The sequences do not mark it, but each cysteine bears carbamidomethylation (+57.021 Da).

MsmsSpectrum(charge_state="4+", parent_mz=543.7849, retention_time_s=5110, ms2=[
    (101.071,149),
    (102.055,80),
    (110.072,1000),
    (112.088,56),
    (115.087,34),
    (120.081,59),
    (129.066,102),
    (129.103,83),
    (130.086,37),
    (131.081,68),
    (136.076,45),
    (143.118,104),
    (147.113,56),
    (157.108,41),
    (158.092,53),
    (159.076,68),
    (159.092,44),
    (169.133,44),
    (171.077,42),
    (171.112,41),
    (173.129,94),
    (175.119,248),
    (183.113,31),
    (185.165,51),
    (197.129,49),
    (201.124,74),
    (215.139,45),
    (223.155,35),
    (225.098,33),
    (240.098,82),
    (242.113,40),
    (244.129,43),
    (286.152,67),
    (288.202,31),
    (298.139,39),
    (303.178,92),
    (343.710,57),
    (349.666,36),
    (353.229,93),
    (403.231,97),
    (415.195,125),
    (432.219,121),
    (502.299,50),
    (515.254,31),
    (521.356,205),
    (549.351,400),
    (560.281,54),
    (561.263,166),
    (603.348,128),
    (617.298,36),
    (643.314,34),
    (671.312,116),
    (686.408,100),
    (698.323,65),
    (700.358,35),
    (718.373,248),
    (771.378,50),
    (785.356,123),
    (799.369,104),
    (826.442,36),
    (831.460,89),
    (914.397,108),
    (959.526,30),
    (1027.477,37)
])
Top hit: RPVPVHLSATSLESHEEAGR [high]
PTMs: none; Chemical formula: C92H150N30O31; Calculated monoisotopic mass: 2171.1083 Da; Precursor error: +1.0 ppm; Share of listed intensity explained: 66%; Bond coverage: 11 of 19; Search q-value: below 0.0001; Source protein: Luciferase-like monooxygenase (L490_0392, A0ABR4R6R3); Position in protein: 168-187; Observed mass: 2171.110 Da
Assigned peaks: 175.12 (y1); 303.18 (y3); 432.22 (y4); 561.26 (y5); 698.32 (y6); 349.67 (y6(2+)); 785.36 (y7); 914.40 (y8); 1027.48 (y9); 353.23 (b3); 549.35 (b5); 686.41 (b6); 343.71 (b6(2+)); 157.11 (y1-H2O); 158.09 (y1-NH3); 286.15 (y3-NH3); 415.20 (y4-NH3); 521.36 (a5); 101.07 (int(AG-CO)); 129.07 (int(AG)); 131.08 (int(SA-CO)); 159.08 (int(SA)); 169.13 (int(PV-CO)); 173.13 (int(LS-CO)); 183.11 (int(LS-H2O)); 197.13 (int(PV)); 201.12 (int(LS)); 225.10 (int(SH)); 102.06 (immonium E); 110.07 (immonium H); 112.09 (immonium R-NH3)

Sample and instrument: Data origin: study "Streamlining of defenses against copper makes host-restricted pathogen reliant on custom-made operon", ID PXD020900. The sample is from Bordetella bronchiseptica. Experimental condition: material: cells; medium: Stainer-Scholte medium. Cleavage enzyme: trypsin. Acquired on Q Exactive.